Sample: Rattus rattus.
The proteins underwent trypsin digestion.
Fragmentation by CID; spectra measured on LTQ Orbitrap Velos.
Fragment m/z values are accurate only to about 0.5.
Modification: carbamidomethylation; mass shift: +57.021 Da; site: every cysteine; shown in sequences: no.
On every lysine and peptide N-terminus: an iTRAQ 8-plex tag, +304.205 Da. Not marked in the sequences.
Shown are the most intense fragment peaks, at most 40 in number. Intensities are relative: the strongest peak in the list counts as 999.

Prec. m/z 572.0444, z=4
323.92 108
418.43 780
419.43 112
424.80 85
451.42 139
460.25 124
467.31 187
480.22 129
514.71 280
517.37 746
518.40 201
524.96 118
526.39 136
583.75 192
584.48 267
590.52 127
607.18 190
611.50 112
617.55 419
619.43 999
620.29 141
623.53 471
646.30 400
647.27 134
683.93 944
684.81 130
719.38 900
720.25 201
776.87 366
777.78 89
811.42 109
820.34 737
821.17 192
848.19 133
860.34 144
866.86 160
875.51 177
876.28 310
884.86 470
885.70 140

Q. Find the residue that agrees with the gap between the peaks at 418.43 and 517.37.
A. Observed 98.94, residue mass 99.07, matched to valine (V).

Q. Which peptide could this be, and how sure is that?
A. LVESDAEADTVREVYER
ID confidence: secure
Alternatives: -

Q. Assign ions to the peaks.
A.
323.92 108 ?
418.43 780 b1
419.43 112 b1+i
424.80 85 ?
451.42 139 ?
460.25 124 ?
467.31 187 y3
480.22 129 y12(3+)
514.71 280 ?
517.37 746 b2
518.40 201 b2+i
524.96 118 ?
526.39 136 y8(2+)
583.75 192 y9(2+)
584.48 267 ?
590.52 127 y15(3+)
607.18 190 ?
611.50 112 ?
617.55 419 ?
619.43 999 y10(2+)
620.29 141 ?
623.53 471 y16(3+)
646.30 400 b3
647.27 134 b3+i
683.93 944 y11(2+)
684.81 130 ?
719.38 900 y12(2+)
720.25 201 ?
776.87 366 y13(2+)
777.78 89 ?
811.42 109 ?
820.34 737 y14(2+)
821.17 192 ?
848.19 133 ?
860.34 144 b13(2+)
866.86 160 ?
875.51 177 ?
876.28 310 ?
884.86 470 y15(2+)
885.70 140 ?

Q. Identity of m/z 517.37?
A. For m/z 517.37, the assignment is b2: the first 2 residues (LV), charge 1+.

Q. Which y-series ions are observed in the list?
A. y3, y8, y9, y10, y11, y12, y13, y14, y15 and y16.

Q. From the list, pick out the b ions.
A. b1, b2, b3 and b13.